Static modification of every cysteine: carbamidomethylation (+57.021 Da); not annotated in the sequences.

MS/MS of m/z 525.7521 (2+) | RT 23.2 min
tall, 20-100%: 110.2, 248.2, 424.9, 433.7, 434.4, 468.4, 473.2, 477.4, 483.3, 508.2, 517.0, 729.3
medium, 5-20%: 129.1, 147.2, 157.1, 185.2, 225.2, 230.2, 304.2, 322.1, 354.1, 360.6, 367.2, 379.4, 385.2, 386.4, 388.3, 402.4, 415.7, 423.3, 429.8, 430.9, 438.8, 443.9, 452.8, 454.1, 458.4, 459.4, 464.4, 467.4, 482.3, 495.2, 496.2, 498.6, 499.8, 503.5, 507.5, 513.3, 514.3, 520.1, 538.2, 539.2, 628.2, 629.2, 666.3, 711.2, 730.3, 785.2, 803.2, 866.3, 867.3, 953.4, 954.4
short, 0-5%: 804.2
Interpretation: PSHTDQHTK [99%]
Mods: none | Mass error: +0.6 ppm | Bond coverage: 8 of 8 | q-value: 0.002 | Precursor neutral mass: 1049.490 Da | Residues whose order the peaks leave open: none
Fragment annotation: 110.2 imm. H | 129.1 y1-H2O | 147.2 y1 | 157.1 a2 | 185.2 b2 | 230.2 y2-H2O | 248.2 y2 | 304.2 b3-H2O | 322.1 b3 | 367.2 y3-H2O | 385.2 y3 | 402.4 b7^2 | 423.3 b4 | 424.9 y7-H2O^2 | 433.7 y7^2 | 452.8 b8^2 | 468.4 y8-H2O^2 | 477.4 y8^2 | 495.2 y4-H2O | 496.2 y4-NH3 | 513.3 y4 | 514.3 y4+i | 517.0 precursor-H2O^2 | 520.1 b5-H2O | 538.2 b5 | 539.2 b5+i | 628.2 y5 | 629.2 y5+i | 666.3 b6 | 711.2 y6-H2O | 729.3 y6 | 730.3 y6+i | 785.2 b7-H2O | 803.2 b7 | 804.2 b7+i | 866.3 y7 | 867.3 y7+i | 953.4 y8 | 954.4 y8+i

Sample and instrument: Peptides were produced with trypsin as the protease. These are HCD spectra. Fragment masses are of low resolution, good to about 0.5 m/z.